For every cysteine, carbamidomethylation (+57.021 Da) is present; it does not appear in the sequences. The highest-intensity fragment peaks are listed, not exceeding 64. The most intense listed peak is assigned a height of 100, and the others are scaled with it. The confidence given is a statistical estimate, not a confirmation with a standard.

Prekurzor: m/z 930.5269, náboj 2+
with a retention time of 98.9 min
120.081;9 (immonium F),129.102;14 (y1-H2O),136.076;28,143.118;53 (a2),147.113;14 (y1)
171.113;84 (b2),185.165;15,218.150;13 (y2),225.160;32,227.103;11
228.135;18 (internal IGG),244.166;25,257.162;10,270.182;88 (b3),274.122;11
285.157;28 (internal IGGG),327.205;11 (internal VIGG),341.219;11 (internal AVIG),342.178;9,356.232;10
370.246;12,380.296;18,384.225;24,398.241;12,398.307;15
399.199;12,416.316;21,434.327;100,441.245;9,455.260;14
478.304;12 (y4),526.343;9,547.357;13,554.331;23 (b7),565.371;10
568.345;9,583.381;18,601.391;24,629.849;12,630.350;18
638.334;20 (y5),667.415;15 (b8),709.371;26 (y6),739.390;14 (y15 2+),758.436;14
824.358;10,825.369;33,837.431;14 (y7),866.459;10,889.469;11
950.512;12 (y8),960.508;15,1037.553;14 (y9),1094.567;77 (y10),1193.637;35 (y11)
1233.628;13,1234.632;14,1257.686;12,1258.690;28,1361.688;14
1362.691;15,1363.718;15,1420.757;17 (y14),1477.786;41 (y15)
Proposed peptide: VAVIGGGLVGSLQACFLAK - 99%
Formula: C84H142N22O23S
Bonds covered: 15 of 18

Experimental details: Source species: Homo sapiens. Recorded for this sample: material: liver tissue; method: LC-MS/MS, Q Exactive HF. Protein cleavage by trypsin. The data were collected using HCD fragmentation.